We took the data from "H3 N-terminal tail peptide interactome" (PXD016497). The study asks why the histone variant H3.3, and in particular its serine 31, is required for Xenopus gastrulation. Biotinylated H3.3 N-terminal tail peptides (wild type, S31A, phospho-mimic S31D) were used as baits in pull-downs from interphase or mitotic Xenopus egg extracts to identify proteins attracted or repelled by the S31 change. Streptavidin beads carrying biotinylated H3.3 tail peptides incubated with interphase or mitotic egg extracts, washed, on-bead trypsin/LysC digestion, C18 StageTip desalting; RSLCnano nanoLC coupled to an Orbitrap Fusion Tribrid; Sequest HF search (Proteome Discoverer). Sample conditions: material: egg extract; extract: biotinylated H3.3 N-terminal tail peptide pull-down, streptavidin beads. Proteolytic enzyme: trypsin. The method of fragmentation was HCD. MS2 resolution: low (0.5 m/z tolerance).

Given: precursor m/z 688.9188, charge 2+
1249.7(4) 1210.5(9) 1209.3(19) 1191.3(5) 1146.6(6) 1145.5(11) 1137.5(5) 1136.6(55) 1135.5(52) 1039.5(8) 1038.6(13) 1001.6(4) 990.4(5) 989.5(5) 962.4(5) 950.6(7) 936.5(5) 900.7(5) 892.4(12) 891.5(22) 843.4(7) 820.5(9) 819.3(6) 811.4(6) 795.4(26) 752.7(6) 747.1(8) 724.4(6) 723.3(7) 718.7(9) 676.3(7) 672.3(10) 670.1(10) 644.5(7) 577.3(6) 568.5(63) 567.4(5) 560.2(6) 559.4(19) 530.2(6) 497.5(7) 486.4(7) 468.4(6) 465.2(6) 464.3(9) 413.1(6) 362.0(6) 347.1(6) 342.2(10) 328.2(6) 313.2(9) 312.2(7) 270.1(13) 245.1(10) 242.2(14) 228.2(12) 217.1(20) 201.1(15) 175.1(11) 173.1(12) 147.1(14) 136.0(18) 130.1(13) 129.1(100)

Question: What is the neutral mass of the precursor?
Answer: 1375.823 Da, where the mass equals 2 times (m/z − 1.00728).

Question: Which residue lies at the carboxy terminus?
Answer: Lysine (K)

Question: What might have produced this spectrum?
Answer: KIPFSQVIFGLK (prob. 0.99)

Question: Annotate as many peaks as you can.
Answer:
y1	147.1
y4	464.3
y5	577.3
y8	891.5
y9	1038.6
y10	1135.5
y10 2+	568.5
b2	242.2
b4	486.4
y1-H2O	129.1
b4-H2O	468.4
y8 isotope	892.4
y9 isotope	1039.5

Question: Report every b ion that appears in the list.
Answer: b2 and b4.